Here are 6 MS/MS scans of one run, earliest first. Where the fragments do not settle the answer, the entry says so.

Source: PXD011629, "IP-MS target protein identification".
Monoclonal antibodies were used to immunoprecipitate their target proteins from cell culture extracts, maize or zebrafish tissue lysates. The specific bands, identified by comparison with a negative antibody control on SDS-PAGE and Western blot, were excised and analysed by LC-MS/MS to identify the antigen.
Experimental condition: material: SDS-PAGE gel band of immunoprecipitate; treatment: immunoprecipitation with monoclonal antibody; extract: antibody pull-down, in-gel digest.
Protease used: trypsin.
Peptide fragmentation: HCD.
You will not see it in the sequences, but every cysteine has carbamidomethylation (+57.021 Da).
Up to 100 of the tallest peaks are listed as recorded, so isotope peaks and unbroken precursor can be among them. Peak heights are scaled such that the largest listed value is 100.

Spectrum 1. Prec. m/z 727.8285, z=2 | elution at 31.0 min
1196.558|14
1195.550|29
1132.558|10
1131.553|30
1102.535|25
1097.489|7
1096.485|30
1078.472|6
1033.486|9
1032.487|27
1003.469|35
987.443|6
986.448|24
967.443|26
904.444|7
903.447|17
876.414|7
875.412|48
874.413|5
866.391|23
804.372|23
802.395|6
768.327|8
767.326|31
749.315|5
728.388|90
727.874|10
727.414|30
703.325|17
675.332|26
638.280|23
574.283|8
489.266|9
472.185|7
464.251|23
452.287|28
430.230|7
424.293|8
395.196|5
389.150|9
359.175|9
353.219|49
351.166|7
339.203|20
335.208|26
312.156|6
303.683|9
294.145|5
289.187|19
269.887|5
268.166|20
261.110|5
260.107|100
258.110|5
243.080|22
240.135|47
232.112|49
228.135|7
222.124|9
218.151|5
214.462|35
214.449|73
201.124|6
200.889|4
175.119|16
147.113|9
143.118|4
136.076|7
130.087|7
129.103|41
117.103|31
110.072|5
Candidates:
  VCVETVES[Formyl]GAM[Oxidation]TK (high, 85%)
Intensity explained: 40%
Fragment assignments:
* 260.107 = b2
* 232.112 = a2
* 129.103 = y1-H2O
* 767.326 = y7
* 1096.485 = y10
* 1131.553 = y11-CH4SO
* 1195.550 = y11
* 1032.487 = y10-CH4SO
* 967.443 = y9
* 638.280 = y6
* 866.391 = y8
* 703.325 = y7-CH4SO
* 903.447 = y9-CH4SO
* 1196.558 = y11+i
* 1132.558 = y11-CH4SO+i
* 1033.486 = y10-CH4SO+i
* 359.175 = b3
* 389.150 = internal CVE
* 147.113 = y1
* 574.283 = y6-CH4SO
* 768.327 = y7+i
* 1097.489 = y10+i
* 904.444 = y9-CH4SO+i
* 130.087 = y1-NH3
* 1078.472 = y10-H2O
* 802.395 = y8-CH4SO
* 395.196 = y3
* 749.315 = y7-H2O
* 261.110 = b2+i

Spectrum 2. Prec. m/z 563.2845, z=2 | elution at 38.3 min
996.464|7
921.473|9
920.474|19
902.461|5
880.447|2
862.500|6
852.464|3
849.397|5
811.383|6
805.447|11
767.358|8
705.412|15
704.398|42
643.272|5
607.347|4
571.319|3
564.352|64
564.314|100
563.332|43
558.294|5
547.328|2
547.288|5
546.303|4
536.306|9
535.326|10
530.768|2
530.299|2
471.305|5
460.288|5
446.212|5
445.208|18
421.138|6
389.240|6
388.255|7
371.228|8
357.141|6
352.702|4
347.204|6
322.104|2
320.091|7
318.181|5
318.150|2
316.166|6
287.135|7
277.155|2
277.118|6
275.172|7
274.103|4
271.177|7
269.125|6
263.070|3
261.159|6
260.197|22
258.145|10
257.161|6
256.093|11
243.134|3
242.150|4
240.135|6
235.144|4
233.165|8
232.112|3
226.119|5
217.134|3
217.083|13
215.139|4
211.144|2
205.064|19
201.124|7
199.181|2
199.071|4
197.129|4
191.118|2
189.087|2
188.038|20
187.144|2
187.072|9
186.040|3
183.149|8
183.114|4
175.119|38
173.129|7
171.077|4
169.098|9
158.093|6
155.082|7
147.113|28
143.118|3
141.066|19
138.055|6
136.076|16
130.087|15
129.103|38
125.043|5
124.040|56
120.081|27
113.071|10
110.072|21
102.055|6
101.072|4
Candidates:
  AN[Deamidated]SM[Oxidation]GLFLQK (very high, 99%)
Intensity explained: 19%
Fragment assignments:
* 129.103 = y1-H2O
* 147.113 = y1
* 120.081 = Imm-F
* 130.087 = y1-NH3
* 256.093 = b3-H2O
* 258.145 = y2-NH3
* 535.326 = y4
* 187.072 = b2
* 371.228 = y3-NH3
* 275.172 = y2
* 388.255 = y3
* 421.138 = b4
* 357.141 = b4-CH4SO
* 257.161 = y2-H2O
* 274.103 = b3
* 101.072 = Imm-Q
* 852.464 = y7

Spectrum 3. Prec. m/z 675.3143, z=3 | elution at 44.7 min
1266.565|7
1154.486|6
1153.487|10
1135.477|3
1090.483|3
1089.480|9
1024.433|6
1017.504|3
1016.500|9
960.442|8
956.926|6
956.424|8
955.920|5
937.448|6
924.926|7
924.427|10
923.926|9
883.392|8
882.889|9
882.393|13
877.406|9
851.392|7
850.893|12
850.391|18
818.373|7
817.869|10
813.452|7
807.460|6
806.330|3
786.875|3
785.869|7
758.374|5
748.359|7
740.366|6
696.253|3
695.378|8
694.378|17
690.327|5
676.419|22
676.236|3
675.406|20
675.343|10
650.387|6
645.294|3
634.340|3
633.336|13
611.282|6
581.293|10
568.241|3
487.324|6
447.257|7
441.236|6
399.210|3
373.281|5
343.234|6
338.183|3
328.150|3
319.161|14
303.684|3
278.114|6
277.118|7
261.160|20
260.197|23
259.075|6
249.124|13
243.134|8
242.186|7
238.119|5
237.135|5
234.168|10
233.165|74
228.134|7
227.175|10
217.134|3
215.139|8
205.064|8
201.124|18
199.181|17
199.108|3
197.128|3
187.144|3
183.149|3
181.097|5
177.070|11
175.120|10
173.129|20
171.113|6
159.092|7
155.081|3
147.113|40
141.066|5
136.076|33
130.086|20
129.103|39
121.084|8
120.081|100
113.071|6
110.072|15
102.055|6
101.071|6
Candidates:
  M[Oxidation]GPTELLIEM[Oxidation]EDWKGDK (moderate, 75%)
Fragment assignments:
* 147.113 = y1
* 129.103 = y1-H2O
* 130.086 = y1-NH3
* 694.378 = b7-CH4SO
* 319.161 = y3
* 633.336 = y5
* 177.070 = a2
* 1153.487 = y9
* 581.293 = b6-CH4SO
* 1089.480 = y9-CH4SO
* 877.406 = y7
* 960.442 = y8-CH4SO
* 205.064 = b2
* 695.378 = b7-CH4SO+i
* 447.257 = y4
* 1266.565 = y10
* 748.359 = y6
* 159.092 = Imm-W
* 740.366 = b7-H2O
* 441.236 = internal PTEL
* 1024.433 = y8
* 102.055 = Imm-E
* 1154.486 = y9+i
* 807.460 = b8-CH4SO
* 758.374 = b7
* 238.119 = b3-CH4SO
* 690.327 = y11^2
* 141.066 = b2-CH4SO
* 568.241 = y9-H2O^2
* 1090.483 = y9-CH4SO+i
* 328.150 = internal PTE
* 645.294 = b6
* 1135.477 = y9-H2O
* 634.340 = y5+i

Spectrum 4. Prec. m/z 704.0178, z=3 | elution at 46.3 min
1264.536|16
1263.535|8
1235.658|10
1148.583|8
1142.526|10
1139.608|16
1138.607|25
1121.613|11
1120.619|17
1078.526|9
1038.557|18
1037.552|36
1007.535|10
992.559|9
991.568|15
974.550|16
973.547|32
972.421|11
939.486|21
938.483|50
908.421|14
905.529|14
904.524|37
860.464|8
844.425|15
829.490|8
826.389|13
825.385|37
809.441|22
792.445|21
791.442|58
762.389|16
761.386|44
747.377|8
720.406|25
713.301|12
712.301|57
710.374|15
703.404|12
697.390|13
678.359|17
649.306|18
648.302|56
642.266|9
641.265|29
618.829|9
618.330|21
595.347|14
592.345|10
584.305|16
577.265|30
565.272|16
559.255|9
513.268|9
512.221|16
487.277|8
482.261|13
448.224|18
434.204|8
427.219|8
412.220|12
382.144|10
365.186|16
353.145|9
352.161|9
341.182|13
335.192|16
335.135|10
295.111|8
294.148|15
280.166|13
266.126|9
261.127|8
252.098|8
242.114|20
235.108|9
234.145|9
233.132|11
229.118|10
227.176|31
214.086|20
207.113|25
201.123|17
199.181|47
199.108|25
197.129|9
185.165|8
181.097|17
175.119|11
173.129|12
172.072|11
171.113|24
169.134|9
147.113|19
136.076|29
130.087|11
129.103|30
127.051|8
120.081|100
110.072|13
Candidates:
  LLVEHQAISFM[Oxidation]LAEM[Dioxidation]AMK (low, 60%)
  LLVEHQAISFM[Oxidation]LAEMAM[Dioxidation]K (very low, 25%)
Same sequence; the site is what is uncertain.
Fragment assignments for the leading candidate:
* 120.081 = Imm-F
* 791.442 = b7
* 712.301 = y6
* 199.181 = a2
* 825.385 = y7
* 904.524 = b8
* 973.547 = b9-H2O
* 227.176 = b2
* 129.103 = y1-H2O
* 641.265 = y5
* 720.406 = b6
* 792.445 = b7+i
* 147.113 = y1
* 1120.619 = b10-H2O
* 974.550 = b9-H2O+i
* 512.221 = y4
* 905.529 = b8+i
* 908.421 = y8-CH4SO
* 826.389 = y7+i
* 110.072 = Imm-H
* 713.301 = y6+i
* 972.421 = y8
* 1121.613 = b10-H2O+i
* 130.087 = y1-NH3
* 382.144 = internal SFM[Oxidation]
* 1142.526 = y10-CH4SO
* 592.345 = b5
* 642.266 = y5+i
* 487.277 = b9-H2O^2
* 261.127 = y2-NH3

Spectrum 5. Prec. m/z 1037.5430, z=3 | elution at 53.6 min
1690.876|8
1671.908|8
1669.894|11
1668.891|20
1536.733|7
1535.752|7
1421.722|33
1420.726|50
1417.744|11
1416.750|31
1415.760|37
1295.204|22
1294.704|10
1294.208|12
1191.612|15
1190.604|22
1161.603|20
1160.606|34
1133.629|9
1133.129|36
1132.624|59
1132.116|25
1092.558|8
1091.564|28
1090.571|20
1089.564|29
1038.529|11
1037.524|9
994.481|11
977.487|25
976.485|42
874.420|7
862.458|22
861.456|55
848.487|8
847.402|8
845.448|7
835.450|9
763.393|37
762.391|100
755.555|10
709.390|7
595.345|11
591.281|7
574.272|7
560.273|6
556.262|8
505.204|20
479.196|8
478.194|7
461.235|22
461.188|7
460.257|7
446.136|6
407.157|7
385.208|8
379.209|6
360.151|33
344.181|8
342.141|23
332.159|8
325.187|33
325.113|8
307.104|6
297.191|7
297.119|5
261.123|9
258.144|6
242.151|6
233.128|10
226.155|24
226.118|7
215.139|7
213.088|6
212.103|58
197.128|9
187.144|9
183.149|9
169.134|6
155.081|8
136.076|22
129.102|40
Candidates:
  LTETELKFELLEKDPYALDVPNTAFGR via the M+1 peak (high, 90%)
Intensity explained: 43%
Fragment assignments:
* 762.391 = y7
* 861.456 = y8
* 1420.726 = y13
* 976.485 = y9
* 763.393 = y7+i
* 1160.606 = y11
* 1421.722 = y13+i
* 1089.564 = y10
* 1091.564 = b9
* 977.487 = y9+i
* 136.076 = Imm-Y
* 862.458 = y8+i
* 1161.603 = y11+i
* 1090.571 = y10+i
* 197.128 = b2-H2O
* 187.144 = a2
* 556.262 = b5-H2O
* 344.181 = b3
* 332.159 = internal PYA
* 1092.558 = b9+i
* 845.448 = b14^2
* 574.272 = b5
* 461.188 = internal TETE
* 1535.752 = y14
* 215.139 = b2
* 560.273 = internal PYALD
* 379.209 = y3

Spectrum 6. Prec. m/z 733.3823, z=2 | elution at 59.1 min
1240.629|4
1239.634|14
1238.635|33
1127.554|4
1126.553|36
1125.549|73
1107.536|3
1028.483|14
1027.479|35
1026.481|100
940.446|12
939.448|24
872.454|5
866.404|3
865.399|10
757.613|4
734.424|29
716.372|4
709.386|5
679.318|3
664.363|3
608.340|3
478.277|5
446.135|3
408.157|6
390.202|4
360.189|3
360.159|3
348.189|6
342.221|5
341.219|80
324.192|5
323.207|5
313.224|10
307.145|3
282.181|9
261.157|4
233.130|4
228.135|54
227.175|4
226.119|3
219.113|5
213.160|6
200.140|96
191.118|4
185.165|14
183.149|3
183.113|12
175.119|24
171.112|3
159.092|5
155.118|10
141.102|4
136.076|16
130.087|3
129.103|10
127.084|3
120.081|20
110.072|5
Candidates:
  NLLVSGWW[Dioxidation]GFVR (low, 45%)
  NLLVSGW[Dioxidation]WGFVR (low, 40%)
Same sequence; the site is what is uncertain.
Fragment assignments for the leading candidate:
* 1026.481 = y8
* 200.140 = a2
* 341.219 = b3
* 1125.549 = y9
* 228.135 = b2
* 1126.553 = y9+i
* 1027.479 = y8+i
* 1238.635 = y10
* 175.119 = y1
* 939.448 = y7
* 120.081 = Imm-F
* 1239.634 = y10+i
* 1028.483 = y8+2i
* 185.165 = internal LV-CO
* 940.446 = y7+i
* 313.224 = a3
* 865.399 = y6-NH3
* 213.160 = internal LV
* 478.277 = y4
* 324.192 = b3-NH3
* 342.221 = b3+i
* 159.092 = Imm-W
* 323.207 = b3-H2O
* 1240.629 = y10+2i
* 227.175 = internal LL
* 1127.554 = y9+2i
* 679.318 = y5-NH3
* 866.404 = y6-NH3+i
* 1107.536 = y9-H2O